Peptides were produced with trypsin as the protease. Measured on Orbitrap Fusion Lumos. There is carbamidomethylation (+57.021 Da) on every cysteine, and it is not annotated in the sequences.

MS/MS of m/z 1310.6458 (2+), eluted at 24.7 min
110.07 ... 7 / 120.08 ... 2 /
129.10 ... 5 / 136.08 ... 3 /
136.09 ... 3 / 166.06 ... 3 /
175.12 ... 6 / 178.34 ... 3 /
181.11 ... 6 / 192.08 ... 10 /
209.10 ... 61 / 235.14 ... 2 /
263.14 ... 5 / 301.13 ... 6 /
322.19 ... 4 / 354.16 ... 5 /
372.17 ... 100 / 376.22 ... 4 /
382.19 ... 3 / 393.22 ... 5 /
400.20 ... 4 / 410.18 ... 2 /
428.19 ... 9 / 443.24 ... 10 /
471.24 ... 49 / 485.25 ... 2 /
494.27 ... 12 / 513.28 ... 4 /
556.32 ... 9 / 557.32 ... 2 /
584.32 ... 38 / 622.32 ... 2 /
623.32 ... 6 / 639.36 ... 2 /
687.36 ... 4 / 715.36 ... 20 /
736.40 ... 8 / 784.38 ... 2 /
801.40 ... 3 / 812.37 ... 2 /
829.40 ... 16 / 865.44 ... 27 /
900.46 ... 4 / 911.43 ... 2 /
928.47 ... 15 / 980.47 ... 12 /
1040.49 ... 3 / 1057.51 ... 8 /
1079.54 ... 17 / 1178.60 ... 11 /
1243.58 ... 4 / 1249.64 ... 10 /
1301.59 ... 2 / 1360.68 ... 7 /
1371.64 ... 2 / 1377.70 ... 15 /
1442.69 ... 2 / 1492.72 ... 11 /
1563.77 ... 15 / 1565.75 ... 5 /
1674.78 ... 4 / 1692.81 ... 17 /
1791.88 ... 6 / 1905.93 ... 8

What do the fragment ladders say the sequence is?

Precursor record: m/z 1310.6458 | charge 2+ | neutral mass 2619.277 Da.

The y ladder begins at 19.018 (water plus a proton) and is read from the C-terminus:
y1 175.12: +156.10 = R
y2 322.19: +147.07 = F
y3 393.22: +71.03 = A
y4 494.27: +101.05 = T
y5 623.32: +129.05 = E
y6 736.40: +113.08 = L/I
y7 865.44: +129.04 = E
y8 980.47: +115.03 = D
y9 1079.54: +99.07 = V
y10 1178.60: +99.06 = V
y11 1249.64: +71.04 = A
y12 1377.70: +128.06 = Q
y13 1492.72: +115.02 = D
y14 1563.77: +71.05 = A
y15 1692.81: +129.04 = E
y16 1791.88: +99.07 = V
y17 1905.93: +114.05 = N
Spacing between the final y ion and MH+: 714.35 = an unassigned stretch

Series: b; read from: N-terminus; start: a proton (1.007):
b2 209.10: +208.09 = possibly A + H (order not shown)
b3 372.17: +163.07 = Y
b4 471.24: +99.07 = V
b5 584.32: +113.08 = L/I
b6 715.36: +131.04 = M
b7 829.40: +114.04 = N
b8 928.47: +99.07 = V
b9 1057.51: +129.04 = E
b? 1243.58: +186.07 = possibly W, or A + D, or E + G (order not shown)
b? 1371.64: +128.06 = Q
b? 1442.69: +71.05 = A

Combined: [208.09]YVLMNVEADQAVVDELETAFR. These steps give only the mass of each gap. Mass does not tell L from I, so L stands for either.

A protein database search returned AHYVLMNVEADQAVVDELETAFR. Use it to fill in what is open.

208.09 = AH (calculated 208.096)
Peptide mass: 2619.264 Da (calculated).

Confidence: 0.99
Fragment matches:
mz,ion
110.07,immonium H
120.08,immonium F
136.08,immonium Y
175.12,y1
181.11,a2
209.10,b2
235.14,int. YV-CO
263.14,int. YV
301.13,int. HY
322.19,y2
354.16,b3-H2O
372.17,b3
376.22,int. YVL
393.22,y3
400.20,int. HYV
443.24,a4
471.24,b4
494.27,y4
513.28,int. HYVL
556.32,a5
584.32,b5
623.32,y5
687.36,a6
715.36,b6
736.40,y6
801.40,a7
812.37,b7-NH3
829.40,b7
865.44,y7
928.47,b8
980.47,y8
1040.49,b9-NH3
1057.51,b9
1079.54,y9
1178.60,y10
1243.58,b11
1249.64,y11
1360.68,y12-NH3
1371.64,b12
1377.70,y12
1442.69,b13
1492.72,y13
1563.77,y14
1674.78,y15-H2O
1692.81,y15
1791.88,y16
1905.93,y17